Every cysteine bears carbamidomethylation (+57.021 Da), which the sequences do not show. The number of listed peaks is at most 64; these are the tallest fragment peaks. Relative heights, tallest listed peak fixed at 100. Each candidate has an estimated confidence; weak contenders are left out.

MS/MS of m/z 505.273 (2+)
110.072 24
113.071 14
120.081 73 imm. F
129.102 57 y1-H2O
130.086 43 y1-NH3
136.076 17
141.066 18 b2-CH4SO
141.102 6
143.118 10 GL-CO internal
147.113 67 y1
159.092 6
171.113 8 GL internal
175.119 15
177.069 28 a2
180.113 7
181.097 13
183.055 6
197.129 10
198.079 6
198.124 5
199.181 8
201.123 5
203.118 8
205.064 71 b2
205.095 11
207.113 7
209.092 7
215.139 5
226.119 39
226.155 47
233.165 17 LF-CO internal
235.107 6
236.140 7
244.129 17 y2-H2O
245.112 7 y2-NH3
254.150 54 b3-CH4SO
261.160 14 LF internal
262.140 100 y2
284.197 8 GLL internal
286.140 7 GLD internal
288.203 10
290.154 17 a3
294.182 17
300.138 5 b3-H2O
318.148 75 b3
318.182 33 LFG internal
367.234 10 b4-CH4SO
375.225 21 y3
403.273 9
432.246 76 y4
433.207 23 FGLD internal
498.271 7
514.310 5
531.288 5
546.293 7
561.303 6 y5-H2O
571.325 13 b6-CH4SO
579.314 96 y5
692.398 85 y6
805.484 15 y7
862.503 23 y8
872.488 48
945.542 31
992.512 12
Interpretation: M[Oxidation]GLLFGLDK [99%]
PTMs: oxidation on M1; Matched intensity: 72%; Backbone bonds with an ion: 8 of 8; Measured neutral mass: 1008.531 Da; Order taken from the database: none

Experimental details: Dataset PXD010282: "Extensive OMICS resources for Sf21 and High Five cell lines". Species in the dataset: Spodoptera frugiperda and Trichoplusia ni. The sample: strain: Sf21; material: cells; extract: tryptic peptides, high pH reversed-phase prefractionated; method: MaxQuant Andromeda peak list, HCD FTMS. Proteolysis: trypsin. Charge deconvolution was applied to those fragments whose charge was readable.